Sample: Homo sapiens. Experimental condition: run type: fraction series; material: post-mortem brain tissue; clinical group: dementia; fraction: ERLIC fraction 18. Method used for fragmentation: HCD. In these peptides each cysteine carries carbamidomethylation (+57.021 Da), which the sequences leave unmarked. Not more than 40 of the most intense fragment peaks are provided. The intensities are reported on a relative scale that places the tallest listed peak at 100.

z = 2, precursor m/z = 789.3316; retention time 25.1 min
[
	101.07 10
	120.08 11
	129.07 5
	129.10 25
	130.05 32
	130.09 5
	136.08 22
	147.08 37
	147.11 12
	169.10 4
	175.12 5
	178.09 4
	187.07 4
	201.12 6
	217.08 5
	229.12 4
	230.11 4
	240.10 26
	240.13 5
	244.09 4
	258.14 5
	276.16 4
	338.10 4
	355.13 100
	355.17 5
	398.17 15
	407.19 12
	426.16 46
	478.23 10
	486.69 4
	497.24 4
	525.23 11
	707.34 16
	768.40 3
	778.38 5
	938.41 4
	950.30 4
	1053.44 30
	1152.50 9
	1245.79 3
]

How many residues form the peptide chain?
It contains 14 residues.

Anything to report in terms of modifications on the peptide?
Yes, specifically cyclisation to pyroglutamate on the N-terminus.

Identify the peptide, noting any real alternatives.
1) (-17.03)-QQDAVDCATQAMEK, 99%

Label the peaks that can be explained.
b3 (355.13), b4 (426.16), y9 (1053.44), b2 (240.10), y1-H2O (129.10), y6 (707.34), a4 (398.17), y3 (407.19), y1 (147.11), b5 (525.23), immonium Q (101.07), y4 (478.23), y10 (1152.50), y2-H2O (258.14), y7 (778.38), y1-NH3 (130.09), int(DA) (187.07), y8 (938.41), a5 (497.24), b3-NH3 (338.10), y2 (276.16), int(QD) (244.09), int(TQ) (230.11)

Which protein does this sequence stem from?
Dynein light chain 2, cytoplasmic (DYNLL2, Q96FJ2), residues 18 to 31.